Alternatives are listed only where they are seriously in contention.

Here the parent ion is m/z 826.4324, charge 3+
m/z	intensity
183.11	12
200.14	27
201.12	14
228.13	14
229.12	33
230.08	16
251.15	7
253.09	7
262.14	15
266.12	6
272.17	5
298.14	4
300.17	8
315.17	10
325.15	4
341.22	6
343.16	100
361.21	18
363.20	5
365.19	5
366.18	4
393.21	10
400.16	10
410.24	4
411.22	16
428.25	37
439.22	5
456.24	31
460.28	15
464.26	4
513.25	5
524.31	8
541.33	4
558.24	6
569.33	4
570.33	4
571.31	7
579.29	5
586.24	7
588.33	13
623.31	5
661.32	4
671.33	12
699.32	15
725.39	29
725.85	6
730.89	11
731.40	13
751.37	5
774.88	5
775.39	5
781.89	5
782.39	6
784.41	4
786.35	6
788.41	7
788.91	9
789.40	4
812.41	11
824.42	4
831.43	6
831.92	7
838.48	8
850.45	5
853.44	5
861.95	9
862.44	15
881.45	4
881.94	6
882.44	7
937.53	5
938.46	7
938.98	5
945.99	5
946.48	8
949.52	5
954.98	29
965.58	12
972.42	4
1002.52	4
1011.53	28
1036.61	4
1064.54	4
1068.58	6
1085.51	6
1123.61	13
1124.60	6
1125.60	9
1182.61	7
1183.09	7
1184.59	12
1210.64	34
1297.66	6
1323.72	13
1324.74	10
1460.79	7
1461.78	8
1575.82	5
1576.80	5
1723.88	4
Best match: LDNIIWFDHLSGEVIHQVVDK (confidence 99%)
Modified residues: none
Chemical formula: C114H173N29O33
Calculated mass: 2476.2751 Da
Mass error: +0.1 ppm
Backbone bonds with an ion: 17 of 20
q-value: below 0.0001
Neutral mass: 2476.275 Da
Peak identities: y2 at 262.14, y3 at 361.21, y4 at 460.28, y5 at 588.33, y6 at 725.39, y6++ at 363.20, y7 at 838.48, y10 at 1123.61, y11 at 1210.64, y12 at 1323.72, y13 at 1460.79, y13++ at 730.89, y14 at 1575.82, y14++ at 788.41, y15++ at 861.95, y16++ at 954.98, y17++ at 1011.53, y20++ at 1182.61, b2 at 229.12, b3 at 343.16, b4 at 456.24, b5 at 569.33, y5-H2O at 570.33, y5-NH3 at 571.31, y7-NH3++ at 411.22, y15-NH3++ at 853.44, y16-H2O++ at 945.99, y17-H2O++ at 1002.52, b3-H2O at 325.15, b4-NH3 at 439.22, a2 at 201.12, a3 at 315.17, a4 at 428.25, a5 at 541.33, internal NI-CO at 200.14, internal NI at 228.13, internal DN at 230.08, internal HL at 251.15, internal DH at 253.09, internal HQ at 266.12, internal IW-CO at 272.17, internal IW at 300.17, internal NII at 341.22, internal HQV at 365.19, internal DHL at 366.18, internal FDH at 400.16, internal HQVV at 464.26, internal FDHL at 513.25, internal WFDH at 586.24, y13++ isotope at 731.40, y14++ isotope at 788.91, y15++ isotope at 862.44, y16-H2O++ isotope at 946.48, y13 isotope at 1461.78

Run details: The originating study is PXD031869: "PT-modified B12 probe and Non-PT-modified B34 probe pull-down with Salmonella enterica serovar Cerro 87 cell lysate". Sampled organism(s): Salmonella enterica subsp. enterica serovar Cerro. Pull-down of proteins from Salmonella enterica serovar Cerro 87 lysate using biotinylated DNA probes with or without phosphorothioate (PT) modification. The design compares proteins bound to the PT-modified probe (B12) with those bound to the non-PT probe (B34), which has the same sequence. Experimental condition: strain: Cerro 87; material: cell lysate pull-down; medium: LB; treatment: PT-modified DNA probe B12 pull-down. Enzyme: trypsin. Recorded on Q Exactive.